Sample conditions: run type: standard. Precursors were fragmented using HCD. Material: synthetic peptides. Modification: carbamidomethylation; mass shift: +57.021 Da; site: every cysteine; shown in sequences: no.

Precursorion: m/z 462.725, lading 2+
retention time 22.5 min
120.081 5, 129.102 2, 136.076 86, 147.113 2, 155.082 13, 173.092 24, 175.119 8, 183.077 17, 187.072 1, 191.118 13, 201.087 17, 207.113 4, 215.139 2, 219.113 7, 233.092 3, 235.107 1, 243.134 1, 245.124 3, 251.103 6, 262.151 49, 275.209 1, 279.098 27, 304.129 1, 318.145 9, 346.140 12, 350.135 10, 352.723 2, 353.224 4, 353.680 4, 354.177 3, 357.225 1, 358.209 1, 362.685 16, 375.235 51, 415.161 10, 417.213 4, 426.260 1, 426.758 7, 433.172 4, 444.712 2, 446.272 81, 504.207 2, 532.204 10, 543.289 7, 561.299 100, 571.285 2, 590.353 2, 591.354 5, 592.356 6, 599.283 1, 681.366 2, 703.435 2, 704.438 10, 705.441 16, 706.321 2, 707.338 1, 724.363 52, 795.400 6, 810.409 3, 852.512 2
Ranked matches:
* EAYDALSR | almost certain, 99%
Modifications: none | Share of listed intensity explained: 80% | Cleavages seen: 7 of 7 | Residues the ladder does not order: none
Annotation: immonium Y (136.076) | a2 (173.092) | y1 (175.119) | b2-H2O (183.077) | internal-DA (187.072) | b2 (201.087) | internal-AY-CO (207.113) | internal-AY (235.107) | y2-NH3 (245.124) | internal-YD-CO (251.103) | y2 (262.151) | internal-YD (279.098) | b3-H2O (346.140) | internal-AYD (350.135) | y6-H2O²⁺ (353.680) | y3-H2O (357.225) | y3-NH3 (358.209) | y6²⁺ (362.685) | y3 (375.235) | y4 (446.272) | b5-H2O (532.204) | y5-H2O (543.289) | y5 (561.299) | y6-NH3 (707.338) | y6 (724.363) | y7 (795.400)